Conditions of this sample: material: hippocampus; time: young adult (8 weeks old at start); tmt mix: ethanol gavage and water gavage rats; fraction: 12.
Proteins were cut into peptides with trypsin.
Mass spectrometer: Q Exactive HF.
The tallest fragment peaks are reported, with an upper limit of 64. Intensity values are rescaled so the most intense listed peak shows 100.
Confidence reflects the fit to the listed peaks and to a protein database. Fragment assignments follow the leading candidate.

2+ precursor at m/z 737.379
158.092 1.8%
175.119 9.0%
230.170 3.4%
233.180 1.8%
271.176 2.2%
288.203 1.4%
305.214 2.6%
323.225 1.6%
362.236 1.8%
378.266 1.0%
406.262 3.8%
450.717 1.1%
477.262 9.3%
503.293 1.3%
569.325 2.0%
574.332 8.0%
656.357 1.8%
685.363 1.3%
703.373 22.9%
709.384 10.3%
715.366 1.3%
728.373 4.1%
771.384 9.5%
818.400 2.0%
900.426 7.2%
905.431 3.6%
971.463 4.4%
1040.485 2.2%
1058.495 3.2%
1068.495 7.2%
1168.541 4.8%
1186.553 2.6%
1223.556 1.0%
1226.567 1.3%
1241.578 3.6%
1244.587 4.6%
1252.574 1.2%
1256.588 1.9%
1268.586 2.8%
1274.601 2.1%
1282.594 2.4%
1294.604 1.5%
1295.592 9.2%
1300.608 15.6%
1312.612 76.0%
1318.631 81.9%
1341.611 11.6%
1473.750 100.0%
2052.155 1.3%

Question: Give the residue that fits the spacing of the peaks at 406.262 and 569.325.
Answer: It works out to 163.063, which fits tyrosine (Y) (residue mass 163.063).

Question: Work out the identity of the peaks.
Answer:
- y1, 175.119
- y2, 288.203
- y4, 503.293
- y5, 574.332
- y6, 703.373
- y7, 818.400
- y8, 905.431
- y9, 1068.495
- b1, 406.262
- b2, 569.325
- b3, 656.357
- b4, 771.384
- b5, 900.426
- b6, 971.463
- b7, 1058.495
- b8, 1186.553
- y1-NH3, 158.092
- y2-NH3, 271.176
- y6-H2O, 685.363
- b7-H2O, 1040.485
- b8-H2O, 1168.541
- a1, 378.266
- precursor-H2O^2, 728.373
- precursor, 1473.750
- intact tag, 305.214

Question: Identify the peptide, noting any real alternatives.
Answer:
  [TMTpro]-TYSDEASQLR | 99%

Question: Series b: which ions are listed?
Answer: b1, b2, b3, b4, b5, b6, b7 and b8.

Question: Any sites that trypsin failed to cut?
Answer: Zero missed sites.

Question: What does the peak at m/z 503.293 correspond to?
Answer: For m/z 503.293, the assignment is y4: the last 4 residues (SQLR), charge 1+.

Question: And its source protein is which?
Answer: Rab11 family-interacting protein 5 (Rab11fip5, A0A0G2K1W1), residues 305 to 314.